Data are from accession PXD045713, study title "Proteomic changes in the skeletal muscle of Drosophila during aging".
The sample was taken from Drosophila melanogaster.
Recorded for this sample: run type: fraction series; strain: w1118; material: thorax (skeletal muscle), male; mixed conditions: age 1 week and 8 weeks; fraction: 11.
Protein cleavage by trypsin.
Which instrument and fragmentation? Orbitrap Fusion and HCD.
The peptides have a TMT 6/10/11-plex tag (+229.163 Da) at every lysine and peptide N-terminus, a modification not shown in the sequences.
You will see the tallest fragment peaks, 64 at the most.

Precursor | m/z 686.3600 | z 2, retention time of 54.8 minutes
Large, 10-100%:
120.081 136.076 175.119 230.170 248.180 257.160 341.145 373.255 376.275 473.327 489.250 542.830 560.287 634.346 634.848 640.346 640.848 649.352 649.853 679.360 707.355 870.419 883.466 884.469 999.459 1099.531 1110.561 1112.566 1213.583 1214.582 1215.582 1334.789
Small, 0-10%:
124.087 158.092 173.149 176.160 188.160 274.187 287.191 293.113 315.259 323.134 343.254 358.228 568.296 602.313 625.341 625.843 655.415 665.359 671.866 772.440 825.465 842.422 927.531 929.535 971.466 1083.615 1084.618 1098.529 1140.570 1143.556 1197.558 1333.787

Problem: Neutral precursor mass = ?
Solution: Computed: 1370.705 Da. Method: (m/z − 1.00728) × 2.

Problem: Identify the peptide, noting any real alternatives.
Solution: GSDAFYEVVR
ID confidence: 99%
Other candidates: n/a

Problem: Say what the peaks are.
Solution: y1 = 175.119, y2 = 274.187, y3 = 373.255, y5 = 665.359, y7 = 883.466, b1 = 287.191, b3 = 489.250, b4 = 560.287, b5 = 707.355, b6 = 870.419, b7 = 999.459, b8 = 1098.529, y1-NH3 = 158.092, y2-NH3 = 257.160, a5 = 679.360, a6 = 842.422, a7 = 971.466, F immonium = 120.081, Y immonium = 136.076, whole tag = 230.170, y7 isotope = 884.469, b8 isotope = 1099.531

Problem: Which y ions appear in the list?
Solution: y1, y2, y3, y5 and y7.

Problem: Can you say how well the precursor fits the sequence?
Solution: The theoretical m/z is 686.3589, which gives an error of +1.5 ppm.

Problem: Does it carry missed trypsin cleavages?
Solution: Zero.

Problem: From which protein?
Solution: MIP04163p (Mitf, C3KGP2), residues 537 to 546.